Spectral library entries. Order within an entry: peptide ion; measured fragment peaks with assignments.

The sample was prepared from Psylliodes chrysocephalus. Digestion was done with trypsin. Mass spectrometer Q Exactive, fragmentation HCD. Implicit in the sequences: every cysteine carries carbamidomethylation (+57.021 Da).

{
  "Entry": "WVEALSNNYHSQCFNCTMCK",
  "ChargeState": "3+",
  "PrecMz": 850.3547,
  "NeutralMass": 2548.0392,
  "mz_array": [186.128,187.086,213.139,241.133,258.160,269.128,286.155,300.156,307.143,398.172,415.198,438.185,469.208,486.234,539.228,699.264,736.782,813.303,818.304,875.328,932.354,960.373,967.362,967.847,975.872,1023.898,1032.413,1059.423,1067.933,1114.948,1115.430,1120.394,1123.451,1123.946,1132.458,1181.996,1182.482,1248.457,1335.494,1472.558],
  "intensity_array": [10.0,6.3,8.5,35.8,100.0,11.2,29.8,4.2,19.6,10.5,11.7,9.2,7.1,7.8,6.2,6.5,5.0,7.7,4.4,3.6,5.6,5.4,6.5,5.0,26.2,4.0,17.2,5.8,16.1,5.0,6.2,8.8,14.4,24.2,40.4,8.0,12.1,4.0,16.0,12.9],
  "annotation": ["","","","","a2","","b2","int VEA","y2","","b3","y3","","b4","y4","y5","y11^2","y6","y12^2","y13^2","y14^2","y7","y15-17^2","","y15^2","y16-17^2","y16^2","y17-17^2","y17^2","","","y8","y18-18^2","y18-17^2","y18^2","y19^2","","y9","y10","y11"]
}
P(correct): 99%

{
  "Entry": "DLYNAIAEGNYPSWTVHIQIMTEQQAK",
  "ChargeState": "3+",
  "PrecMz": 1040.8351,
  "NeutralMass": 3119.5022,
  "mz_array": [229.118,278.113,349.150,366.138,392.182,409.209,427.220,506.224,560.235,577.261,690.349,704.356,706.438,806.946,819.526,835.399,890.578,948.988,1030.520,1076.544,1110.644,1116.052,1171.564,1180.578,1189.629,1207.583,1214.608,1216.095,1223.122,1223.615,1233.647,1239.693,1272.631,1291.157,1296.650,1326.679,1347.699,1490.718,1612.886,1896.963],
  "intensity_array": [18.4,20.9,17.2,16.7,15.5,35.5,14.3,13.4,18.4,85.6,13.5,16.3,60.1,14.3,16.1,18.2,16.4,76.8,24.4,22.4,22.8,51.6,13.8,38.5,19.3,13.8,14.6,88.3,57.6,100.0,13.7,13.7,28.0,19.4,15.6,30.4,16.1,17.0,31.8,19.6],
  "annotation": ["b2","int YN","int YNA","","b3","","","b4","b5-17","b5","b6","y6","","","","y7","","y16^2","y17^2","y9","","y19^2","y20-18^2","y20^2","y10","y21-17^2","","y21^2","","","","","y22^2","","","y11","","","","y16"]
}
P(correct): 90%

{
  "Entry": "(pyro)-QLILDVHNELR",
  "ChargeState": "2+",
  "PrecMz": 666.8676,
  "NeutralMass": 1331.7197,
  "mz_array": [110.072,120.081,129.102,136.076,175.119,197.129,199.181,200.139,201.123,225.123,227.176,229.118,237.126,252.109,265.118,288.203,310.212,334.677,338.207,342.202,384.211,417.245,423.295,441.725,451.291,489.756,498.267,531.289,554.810,566.319,624.383,657.865,658.357,708.331,767.417,802.446,882.443,916.486,995.526,1045.535],
  "intensity_array": [16.7,5.9,11.3,17.2,27.6,7.3,8.6,7.4,8.2,4.7,5.1,10.1,5.8,4.8,5.4,56.5,29.9,38.2,71.9,36.4,41.0,13.1,8.2,39.1,21.3,5.7,69.1,55.1,21.4,29.6,4.8,14.8,14.8,4.6,58.1,9.6,100.0,5.7,48.6,14.2],
  "annotation": ["imm(H)","","","","y1","a2","int LI-28","","int LD-28","b2","int LI","int LD","","int HN","","y2","a3","y5^2","b3","int ILD","y6^2","y3","a4","y7^2","b4","y8-17^2","y8^2","y4","y9^2","b5","","prec-18^2","prec-17^2","","y6","b7","y7","b8","y8","b9"]
}
P(correct): 99%

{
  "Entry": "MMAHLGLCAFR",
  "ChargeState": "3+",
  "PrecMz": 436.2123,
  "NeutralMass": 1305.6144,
  "mz_array": [104.053,110.072,120.081,129.102,133.043,136.076,142.069,147.113,158.093,175.090,175.119,181.111,187.090,192.078,199.180,209.103,223.156,235.093,249.160,251.150,275.103,292.129,305.161,322.187,338.183,340.143,393.223,423.181,451.266,487.256,522.775,553.255,562.298,579.326,587.340,588.292,641.286,666.338,723.361,836.445],
  "intensity_array": [91.7,55.1,18.1,11.5,13.5,65.2,14.1,9.2,8.8,7.8,45.6,9.9,40.7,10.7,11.2,53.5,13.5,24.3,8.2,21.3,8.7,12.2,8.4,31.2,13.8,54.3,32.5,8.5,22.5,58.1,20.7,52.9,10.9,20.7,7.9,23.5,9.3,14.6,100.0,66.6],
  "annotation": ["imm(M)","imm(H)","imm(F)","","imm(C(cam))","","","","y1-17","","y1","","","","","int AH","int HL-28","a2","","int HL","","","y2-17","y2","","int MAH","y3","","","y8^2","y9^2","y4","","","","y10^2","b6","y5","y6","y7"]
}
P(correct): 99%

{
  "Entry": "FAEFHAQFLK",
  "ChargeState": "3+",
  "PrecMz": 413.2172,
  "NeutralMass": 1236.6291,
  "mz_array": [86.097,102.055,103.054,110.072,120.081,129.102,130.086,147.113,173.092,191.118,200.103,201.087,201.123,219.113,249.124,260.197,285.134,288.202,347.171,372.213,396.167,402.196,407.264,445.747,457.225,484.232,485.218,501.263,510.270,535.324,545.788,556.253,597.319,606.360,613.275,684.309,743.425,760.341,831.377,890.487],
  "intensity_array": [8.2,1.7,2.7,8.1,100.0,7.3,8.4,10.8,5.1,11.4,1.3,5.3,1.9,3.4,1.9,4.0,3.1,1.9,2.0,9.8,1.7,2.0,2.4,7.6,1.4,2.0,2.8,7.4,2.6,1.6,9.0,1.4,1.5,8.1,1.5,2.5,4.1,1.8,3.8,2.2],
  "annotation": ["imm(L/I)","imm(E)","","imm(H)","imm(F)","y1-18","y1-17","y1","int AE-28","a2","int AQ","int AE","","b2","","y2","int FH","","int AQF","y6^2","","","y3","y7^2","","int FHAQ","int AEFH","y8-18^2","y8^2","y4","y9^2","","","y5","","","y6","","b7","y7"]
}
P(correct): 99%

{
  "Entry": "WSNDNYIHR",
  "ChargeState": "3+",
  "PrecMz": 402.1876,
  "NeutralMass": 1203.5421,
  "mz_array": [84.081,86.097,87.056,110.071,120.081,127.050,129.102,130.065,132.081,133.043,136.076,147.112,157.134,159.092,170.060,173.128,175.119,185.128,185.164,201.032,202.082,218.059,257.090,288.202,312.178,351.687,390.837,393.699,394.191,425.262,458.309,486.158,501.225,509.738,587.348,588.327,590.323,600.201,644.372,817.391],
  "intensity_array": [10.2,55.8,10.2,11.9,25.7,9.6,17.6,29.7,33.5,24.8,68.9,12.5,9.1,100.0,77.2,9.2,94.2,10.9,17.2,10.7,12.6,15.4,9.1,12.8,87.0,11.0,13.5,17.1,9.7,60.2,34.6,11.4,16.3,12.6,23.7,20.1,11.3,10.5,27.4,14.2],
  "annotation": ["","imm(L/I)","imm(N)","imm(H)","","","","","","","imm(Y)","","","imm(W)","","","y1","","","","int SN","","","","y2","y5^2","","","","y3","","b4-17","y8-17^2","y8^2","","y4","","b5-17","","y6"]
}
P(correct): 99%